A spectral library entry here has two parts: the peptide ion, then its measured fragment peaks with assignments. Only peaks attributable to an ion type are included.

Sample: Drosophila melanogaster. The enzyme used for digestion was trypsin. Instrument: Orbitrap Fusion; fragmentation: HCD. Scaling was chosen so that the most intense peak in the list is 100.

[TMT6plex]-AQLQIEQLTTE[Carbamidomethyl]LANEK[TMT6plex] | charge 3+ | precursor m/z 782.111
197.128  8 = internal-LT-18
214.155  6 = internal-QL-28
215.139  7 = internal-LT
230.170  41 = cleaved tag
240.097  11 = internal-EQ-18
242.150  5 = internal-QL
243.134  13 = internal-IE
258.108  9 = internal-EQ
260.124  5 = internal-TE[Carbamidomethyl]-28
288.119  6 = internal-TE[Carbamidomethyl]
301.207  5 = b1
371.192  8 = internal-QIE
376.275  36 = y1
429.265  23 = b2
487.309  6 = y2-18
505.318  17 = y2
514.356  4 = a3
542.350  24 = b3
602.334  7 = y3-17
619.361  36 = y3
642.414  6 = a4
670.408  100 = b4
673.371  5 = y4-17
690.398  53 = y4
803.482  29 = y5
884.542  5 = a6
912.534  48 = b6
989.547  10 = y6
1012.600  7 = a7
1040.592  43 = b7
1090.591  13 = y7
1153.677  12 = b8
1191.639  9 = y8
1337.766  4 = b10-18
ID confidence: probable